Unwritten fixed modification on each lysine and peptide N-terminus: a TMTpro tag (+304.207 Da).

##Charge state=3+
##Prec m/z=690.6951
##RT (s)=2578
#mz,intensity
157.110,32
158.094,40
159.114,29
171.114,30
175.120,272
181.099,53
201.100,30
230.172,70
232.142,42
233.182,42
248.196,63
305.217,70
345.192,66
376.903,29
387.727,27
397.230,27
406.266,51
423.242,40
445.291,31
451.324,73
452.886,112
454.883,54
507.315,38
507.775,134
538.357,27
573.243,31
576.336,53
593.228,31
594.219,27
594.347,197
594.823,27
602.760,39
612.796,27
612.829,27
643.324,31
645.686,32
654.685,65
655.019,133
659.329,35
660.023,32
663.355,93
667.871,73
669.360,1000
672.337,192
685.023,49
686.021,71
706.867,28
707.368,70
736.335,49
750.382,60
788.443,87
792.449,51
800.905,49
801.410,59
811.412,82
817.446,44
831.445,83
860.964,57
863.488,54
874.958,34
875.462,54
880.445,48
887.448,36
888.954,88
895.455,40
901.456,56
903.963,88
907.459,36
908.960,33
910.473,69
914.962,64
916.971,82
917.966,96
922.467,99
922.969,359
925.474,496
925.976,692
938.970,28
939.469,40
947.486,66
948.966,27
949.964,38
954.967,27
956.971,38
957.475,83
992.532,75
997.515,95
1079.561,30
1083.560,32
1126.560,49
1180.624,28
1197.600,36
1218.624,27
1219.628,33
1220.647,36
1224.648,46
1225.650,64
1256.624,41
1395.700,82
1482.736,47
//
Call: TTSPTAESVRPTESM(+15.99)R
Estimated confidence: 90%
Modified residues: oxidation on M15 | Chemical formula: C78[13C]7H145N23[15N]2O32S | Taxon: Mus musculus | Precursor neutral mass: 2069.063 Da
Peak assignments:
- 157.110: y1-H2O
- 158.094: y1-NH3
- 175.120: y1
- 305.217: tag ion
- 345.192: y3-CH4SO
- 406.266: b1
- 507.315: b2
- 576.336: b3-H2O
- 594.347: b3
- 667.871: b10 2+
- 669.360: prec-CH4SO 3+
- 672.337: y6-CH4SO
- 685.023: prec-NH3 3+
- 736.335: y6
- 792.449: b5
- 831.445: b13 2+
- 863.488: b6
- 874.958: b14 2+
- 875.462: b14 2+ M+1
- 939.469: b15-H2O 2+
- 992.532: b7
- 1079.561: b8

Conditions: The sample was obtained from Mus musculus. Proteins were cut into peptides with trypsin. Note that the data were acquired on Orbitrap Exploris 480 with HCD fragmentation.